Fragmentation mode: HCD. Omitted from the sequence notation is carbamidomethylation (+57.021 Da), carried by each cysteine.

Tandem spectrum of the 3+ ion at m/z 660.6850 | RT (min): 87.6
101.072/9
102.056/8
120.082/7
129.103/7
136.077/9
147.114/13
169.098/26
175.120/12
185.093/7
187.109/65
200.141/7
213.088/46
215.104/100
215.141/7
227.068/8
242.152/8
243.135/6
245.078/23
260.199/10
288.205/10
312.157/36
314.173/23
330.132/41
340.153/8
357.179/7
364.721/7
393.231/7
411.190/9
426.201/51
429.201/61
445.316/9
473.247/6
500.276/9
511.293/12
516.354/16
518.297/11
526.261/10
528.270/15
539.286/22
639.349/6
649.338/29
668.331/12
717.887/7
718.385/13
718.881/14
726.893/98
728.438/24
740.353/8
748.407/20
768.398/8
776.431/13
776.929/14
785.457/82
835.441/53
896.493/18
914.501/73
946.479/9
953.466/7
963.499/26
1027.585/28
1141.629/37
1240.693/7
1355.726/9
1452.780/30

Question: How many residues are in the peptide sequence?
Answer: Length: 19 residues.

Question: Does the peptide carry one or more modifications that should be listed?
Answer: No, there is none to report.

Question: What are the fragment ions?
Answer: 102.056 (Imm-E), 185.093 (int. PD-CO), 187.109 (a2), 200.141 (int. AK), 213.088 (int. PD), 215.104 (b2), 215.141 (int. IE-CO), 243.135 (int. IE), 312.157 (int. DVP), 314.173 (b3), 330.132 (int. DVD), 357.179 (int. NIE), 364.721 (y7++), 393.231 (y8++), 411.190 (b4-H2O), 426.201 (int. PDVN), 429.201 (b4), 445.316 (y4), 500.276 (a5), 516.354 (y5), 528.270 (b5), 539.286 (int. PDVNI), 668.331 (int. PDVNIE), 717.887 (y14-H2O++), 718.385 (y14-NH3++), 718.881 (y14-NH3++ iso1), 726.893 (y14++), 728.438 (y7), 740.353 (b7), 776.431 (y15++), 776.929 (y15++ iso1), 785.457 (y8), 896.493 (y9-H2O), 914.501 (y9), 953.466 (b9), 1027.585 (y10), 1141.629 (y11), 1240.693 (y12), 1355.726 (y13), 1452.780 (y14)

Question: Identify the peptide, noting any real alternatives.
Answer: VDVDVPDVNIEGPDAKLKG
Est. probability: 0.99
Probably mixed in: EDIQSVMTEIR/2 at m/z 660.83, with 175.120 (y1), 245.078 (b2), 288.205 (y2), 518.297 (y4), 649.338 (y5), 748.407 (y6), 835.441 (y7), 963.499 (y8)